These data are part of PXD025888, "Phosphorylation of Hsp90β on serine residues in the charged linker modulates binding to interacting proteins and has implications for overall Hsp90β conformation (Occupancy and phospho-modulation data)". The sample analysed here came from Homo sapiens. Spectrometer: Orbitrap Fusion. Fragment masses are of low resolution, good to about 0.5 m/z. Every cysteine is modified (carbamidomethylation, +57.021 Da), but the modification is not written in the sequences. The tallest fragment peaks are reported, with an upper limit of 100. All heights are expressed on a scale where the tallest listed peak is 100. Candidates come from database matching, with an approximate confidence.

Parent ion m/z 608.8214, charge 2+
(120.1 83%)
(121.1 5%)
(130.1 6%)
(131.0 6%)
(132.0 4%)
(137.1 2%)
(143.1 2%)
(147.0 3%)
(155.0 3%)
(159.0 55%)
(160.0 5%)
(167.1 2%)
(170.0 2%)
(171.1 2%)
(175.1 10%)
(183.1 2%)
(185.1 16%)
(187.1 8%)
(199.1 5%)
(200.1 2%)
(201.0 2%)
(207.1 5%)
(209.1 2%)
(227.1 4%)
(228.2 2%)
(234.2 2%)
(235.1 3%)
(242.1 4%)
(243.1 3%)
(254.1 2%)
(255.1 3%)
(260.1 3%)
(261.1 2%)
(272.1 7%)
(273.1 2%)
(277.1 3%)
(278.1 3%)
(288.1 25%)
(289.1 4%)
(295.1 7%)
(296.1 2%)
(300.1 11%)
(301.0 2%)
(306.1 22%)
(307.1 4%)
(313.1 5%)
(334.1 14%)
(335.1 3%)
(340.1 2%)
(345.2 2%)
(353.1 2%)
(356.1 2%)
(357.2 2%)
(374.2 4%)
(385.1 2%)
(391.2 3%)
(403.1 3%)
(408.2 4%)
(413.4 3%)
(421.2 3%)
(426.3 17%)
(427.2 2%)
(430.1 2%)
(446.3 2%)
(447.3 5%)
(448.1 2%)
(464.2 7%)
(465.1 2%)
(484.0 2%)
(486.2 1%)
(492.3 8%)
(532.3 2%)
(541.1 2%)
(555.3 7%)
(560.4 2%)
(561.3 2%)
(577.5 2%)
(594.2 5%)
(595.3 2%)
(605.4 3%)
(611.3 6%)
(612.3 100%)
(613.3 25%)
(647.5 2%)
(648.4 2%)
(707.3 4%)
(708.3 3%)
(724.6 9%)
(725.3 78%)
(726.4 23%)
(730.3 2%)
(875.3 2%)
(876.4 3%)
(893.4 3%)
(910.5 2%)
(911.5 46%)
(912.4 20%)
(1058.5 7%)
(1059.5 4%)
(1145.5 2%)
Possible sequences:
* ASFWLGELQR[Label:13C(6)15N(4)], probability 99%
Formula: C50[13C]6H83N11[15N]4O15
Error: +0.6 ppm
Share of listed intensity explained: 64%
Species: Homo sapiens
Observed mass: 1215.628 Da
Order not fixed by the main ion series: A1-S2
Peaks accounted for:
ion	m/z
F immonium	120.1
a2	131.0
y1-H2O	167.1
y1	185.1
a3	278.1
b3-H2O	288.1
b3	306.1
y2	313.1
y3-H2O	408.2
y3	426.3
y3 iso1	427.2
a4	464.2
b4	492.3
y4	555.3
y5-H2O	594.2
b5	605.4
y5	612.3
y5 iso1	613.3
y6-H2O	707.3
y6	725.3
y6 iso1	726.4
y7-H2O	893.4
y7	911.5
y7 iso1	912.4
y8	1058.5
y8 iso1	1059.5